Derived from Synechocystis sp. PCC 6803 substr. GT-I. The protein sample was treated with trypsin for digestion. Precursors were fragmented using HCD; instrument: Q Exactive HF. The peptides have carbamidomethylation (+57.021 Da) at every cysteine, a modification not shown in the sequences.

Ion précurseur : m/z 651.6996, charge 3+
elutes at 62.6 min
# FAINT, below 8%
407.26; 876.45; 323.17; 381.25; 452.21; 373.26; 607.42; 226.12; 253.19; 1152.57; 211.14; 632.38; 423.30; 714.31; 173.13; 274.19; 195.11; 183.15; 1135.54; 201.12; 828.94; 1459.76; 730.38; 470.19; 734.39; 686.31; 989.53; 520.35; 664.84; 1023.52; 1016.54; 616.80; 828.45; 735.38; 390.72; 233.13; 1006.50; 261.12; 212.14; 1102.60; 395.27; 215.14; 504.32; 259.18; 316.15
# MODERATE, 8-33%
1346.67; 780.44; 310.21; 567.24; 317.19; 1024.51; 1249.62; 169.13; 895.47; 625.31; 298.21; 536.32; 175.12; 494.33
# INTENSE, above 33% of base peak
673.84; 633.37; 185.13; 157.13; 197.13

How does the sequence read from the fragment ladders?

Precursor at m/z 651.6996 and 3+, hence neutral mass 1952.077 Da.

Here is the y series, read from the C-terminus and starting from water plus a proton (19.018):
y1 175.12: +156.10 = R
y2 274.19: +99.07 = V
y3 373.26: +99.07 = V
y4 536.32: +163.06 = Y
y5 633.37: +97.05 = P
y6 780.44: +147.07 = F
y7 895.47: +115.03 = D
y8 1024.51: +129.04 = E
y9 1152.57: +128.06 = Q
y10 1249.62: +97.05 = P
y11 1346.67: +97.05 = P
y12 1459.76: +113.09 = L/I
Gap between the last y ion and the whole peptide (MH+): 493.32 = a gap, not read here

The b ions, taken from the N-terminus, build up from a proton (1.007):
b2 185.13: +184.12 = a gap (could be A + L/I, in either order)
b3 298.21: +113.08 = L/I
b4 395.27: +97.06 = P
b5 494.33: +99.06 = V
b6 607.42: +113.09 = L/I

So far the sequence reads [184.12 Da]LPVLPPQEDFPYVVR, with masses in place of the unread parts. L is written for L/I.

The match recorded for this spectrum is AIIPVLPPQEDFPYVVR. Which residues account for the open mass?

Gap 184.12 -> AI (184.121)
Total: 1952.077 Da calculated, 1952.077 Da from the precursor.

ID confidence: firm
Identified fragments: a2 at 157.13, internal PV-CO at 169.13, y1 at 175.12, internal IP-CO at 183.15, b2 at 185.13, internal PP at 195.11, internal PV at 197.13, internal IP at 211.14, internal PQ at 226.12, internal PY-CO at 233.13, internal PY at 261.12, y2 at 274.19, b3 at 298.21, internal IPV at 310.21, y5^2+ at 317.19, internal PPQ at 323.17, y3 at 373.26, y6^2+ at 390.72, b4 at 395.27, internal PVLP at 407.26, internal IIPV at 423.30, internal PPQE at 452.21, internal PQED at 470.19, b5 at 494.33, internal PVLPP at 504.32, y4 at 536.32, internal PPQED at 567.24, b6 at 607.42, y10-NH3^2+ at 616.80, y10^2+ at 625.31, internal PVLPPQ at 632.38, y5 at 633.37, y11-H2O^2+ at 664.84, y11^2+ at 673.84, internal PPQEDF at 714.31, y12^2+ at 730.38, y6 at 780.44, y14^2+ at 828.45, y14^2+ isotope at 828.94, y7 at 895.47, y8-H2O at 1006.50, y8 at 1024.51, y9-NH3 at 1135.54, y9 at 1152.57, y10 at 1249.62, y11 at 1346.67, y12 at 1459.76